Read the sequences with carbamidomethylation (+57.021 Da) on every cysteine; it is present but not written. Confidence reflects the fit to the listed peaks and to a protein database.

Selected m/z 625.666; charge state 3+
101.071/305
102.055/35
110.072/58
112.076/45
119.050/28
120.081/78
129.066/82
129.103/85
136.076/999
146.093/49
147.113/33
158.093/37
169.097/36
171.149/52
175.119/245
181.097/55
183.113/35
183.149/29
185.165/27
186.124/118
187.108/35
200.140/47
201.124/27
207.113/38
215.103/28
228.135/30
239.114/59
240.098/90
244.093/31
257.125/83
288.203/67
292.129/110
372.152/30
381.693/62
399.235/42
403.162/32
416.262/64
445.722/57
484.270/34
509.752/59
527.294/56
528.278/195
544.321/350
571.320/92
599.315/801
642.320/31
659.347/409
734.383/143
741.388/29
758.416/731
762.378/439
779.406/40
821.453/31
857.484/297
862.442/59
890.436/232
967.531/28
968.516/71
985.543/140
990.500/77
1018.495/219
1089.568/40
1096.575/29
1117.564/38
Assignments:
175.119	y(1)
288.203	y(2)
416.262	y(3)
544.321	y(4)
659.347	y(5)
758.416	y(6)
857.484	y(7)
985.543	y(8)
399.235	b(3)
528.278	b(4)
599.315	b(5)
762.378	b(6)
381.693	b(6)(2+)
890.436	b(7)
445.722	b(7)(2+)
1018.495	b(8)
509.752	b(8)(2+)
1117.564	b(9)
158.093	y(1)-NH3
527.294	y(4)-NH3
642.320	y(5)-NH3
741.388	y(6)-NH3
967.531	y(8)-H2O
968.516	y(8)-NH3
484.270	y(8)-H2O(2+)
1096.575	y(9)-NH3
571.320	a(5)
734.383	a(6)
862.442	a(7)
990.500	a(8)
1089.568	a(9)
187.108	VD-CO internal
200.140	QV-CO internal
215.103	VD internal
228.135	QV internal
244.093	DQ internal
257.125	QQ internal
292.129	YQ internal
372.152	DQQ internal
101.071	imm Q
102.055	imm E
136.076	imm Y
Putative peptide: RELEAYQQVVDQQLR (0.99)
Modifications: none
Explained intensity: 86%
Bonds covered: 12 of 14
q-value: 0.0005
Residues the ladder does not order: R1-L3

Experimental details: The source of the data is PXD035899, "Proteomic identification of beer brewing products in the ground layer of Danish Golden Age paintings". Sample details: material: painting ground layer (canvas). Protein cleavage by trypsin. Acquisition details: instrument Q Exactive HF, fragmentation HCD.